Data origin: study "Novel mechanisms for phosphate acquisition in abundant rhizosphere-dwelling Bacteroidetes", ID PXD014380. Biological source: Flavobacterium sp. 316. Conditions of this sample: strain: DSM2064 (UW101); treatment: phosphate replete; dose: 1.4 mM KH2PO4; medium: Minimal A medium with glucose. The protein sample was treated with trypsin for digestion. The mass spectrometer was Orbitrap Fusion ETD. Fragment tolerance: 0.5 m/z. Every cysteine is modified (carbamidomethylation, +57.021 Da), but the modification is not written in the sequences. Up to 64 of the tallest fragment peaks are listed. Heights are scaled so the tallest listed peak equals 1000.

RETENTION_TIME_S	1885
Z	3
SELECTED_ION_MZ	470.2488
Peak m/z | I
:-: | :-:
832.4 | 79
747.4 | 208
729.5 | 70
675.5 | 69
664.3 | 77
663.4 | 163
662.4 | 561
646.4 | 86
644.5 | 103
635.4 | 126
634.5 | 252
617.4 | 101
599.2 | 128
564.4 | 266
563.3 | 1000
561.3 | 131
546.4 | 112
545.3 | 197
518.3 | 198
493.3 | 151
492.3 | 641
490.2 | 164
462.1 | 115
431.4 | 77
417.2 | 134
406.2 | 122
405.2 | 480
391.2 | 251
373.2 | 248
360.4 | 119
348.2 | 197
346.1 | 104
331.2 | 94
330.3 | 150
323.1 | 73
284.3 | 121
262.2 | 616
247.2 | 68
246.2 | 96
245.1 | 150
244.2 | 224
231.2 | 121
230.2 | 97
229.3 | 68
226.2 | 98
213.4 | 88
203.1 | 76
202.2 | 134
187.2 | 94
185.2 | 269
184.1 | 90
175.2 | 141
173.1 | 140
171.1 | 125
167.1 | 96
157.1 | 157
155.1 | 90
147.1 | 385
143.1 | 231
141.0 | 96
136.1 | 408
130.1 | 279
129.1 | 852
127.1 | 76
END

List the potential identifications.
TKPSYGIVATEDK
Probability: 0.99

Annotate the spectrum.
* 129.1 = y1-H2O
* 136.1 = Imm-Y
* 147.1 = y1
* 202.2 = a2
* 230.2 = b2
* 262.2 = y2
* 373.2 = y3-H2O
* 391.2 = y3
* 492.3 = y4
* 493.3 = y4 13C
* 545.3 = y5-H2O
* 563.3 = y5
* 564.4 = y5 13C
* 662.4 = y6
* 663.4 = y6 13C
* 729.5 = b7-H2O
* 747.4 = b7
* 832.4 = y8

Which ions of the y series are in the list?
y1, y2, y3, y4, y5, y6 and y8.